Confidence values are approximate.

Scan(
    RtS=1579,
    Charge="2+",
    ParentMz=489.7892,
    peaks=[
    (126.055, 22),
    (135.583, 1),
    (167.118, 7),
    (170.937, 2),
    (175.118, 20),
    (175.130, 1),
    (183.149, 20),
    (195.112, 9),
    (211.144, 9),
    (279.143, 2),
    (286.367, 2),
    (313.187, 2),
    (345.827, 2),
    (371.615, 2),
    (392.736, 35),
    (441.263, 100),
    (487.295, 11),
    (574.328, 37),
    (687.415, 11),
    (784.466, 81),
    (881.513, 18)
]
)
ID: PPPISPSKR [99%]
Theoretical neutral mass: 977.5658 Da; Bond coverage: 6 of 8; Protein's organism: Homo sapiens; Observed mass: 977.564 Da; Stretches of unproven order: P6-K8
Peak assignments: 175.118: y1, 487.295: y4, 574.328: y5, 687.415: y6, 784.466: y7, 392.736: y7++, 881.513: y8, 441.263: y8++, 195.112: b2, 167.118: a2, 183.149: PI-CO internal, 211.144: PI internal, 313.187: PSK internal

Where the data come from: The specimen is from Homo sapiens. Fragmentation | HCD.